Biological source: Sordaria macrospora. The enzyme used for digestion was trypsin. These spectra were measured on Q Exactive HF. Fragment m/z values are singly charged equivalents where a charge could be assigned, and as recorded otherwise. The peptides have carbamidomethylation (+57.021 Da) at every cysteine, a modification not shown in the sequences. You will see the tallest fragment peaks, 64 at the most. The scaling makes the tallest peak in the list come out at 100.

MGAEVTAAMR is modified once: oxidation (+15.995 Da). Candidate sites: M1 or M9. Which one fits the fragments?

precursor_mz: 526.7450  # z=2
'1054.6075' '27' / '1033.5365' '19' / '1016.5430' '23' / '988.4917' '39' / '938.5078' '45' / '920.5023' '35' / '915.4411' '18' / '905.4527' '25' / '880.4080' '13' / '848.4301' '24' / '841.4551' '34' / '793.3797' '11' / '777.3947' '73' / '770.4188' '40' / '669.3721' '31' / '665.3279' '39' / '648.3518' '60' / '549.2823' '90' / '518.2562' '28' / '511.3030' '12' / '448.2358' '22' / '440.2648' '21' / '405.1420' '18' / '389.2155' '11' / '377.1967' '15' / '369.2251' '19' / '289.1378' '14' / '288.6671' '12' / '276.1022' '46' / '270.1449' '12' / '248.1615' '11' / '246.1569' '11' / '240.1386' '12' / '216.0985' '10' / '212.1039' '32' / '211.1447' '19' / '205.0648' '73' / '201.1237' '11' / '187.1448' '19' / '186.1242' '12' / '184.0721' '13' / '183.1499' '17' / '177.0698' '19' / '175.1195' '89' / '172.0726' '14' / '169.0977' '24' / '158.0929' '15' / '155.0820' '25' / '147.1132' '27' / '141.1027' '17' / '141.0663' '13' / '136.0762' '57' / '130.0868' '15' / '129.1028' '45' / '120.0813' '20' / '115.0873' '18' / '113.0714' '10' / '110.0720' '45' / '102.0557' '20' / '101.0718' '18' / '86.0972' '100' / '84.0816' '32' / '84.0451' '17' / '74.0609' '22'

M1, not M9, is consistent with b2 at 205.0648, y5 at 549.2823 and y7 at 777.3947. M[Oxidation]GAEVTAAMR, with M1 as the site.

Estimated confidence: 99%
Peak annotations:
ion	m/z
imm. T	74.0609
imm. E-H2O	84.0451
imm. E	102.0557
b2-CH4SO	141.0663
y1-NH3	158.0929
y1	175.1195
a2	177.0698
b2	205.0648
b3-CH4SO	212.1039
b3	276.1022
y3	377.1967
b4	405.1420
y4	448.2358
y5	549.2823
y6	648.3518
y7	777.3947
y8	848.4301
y9	905.4527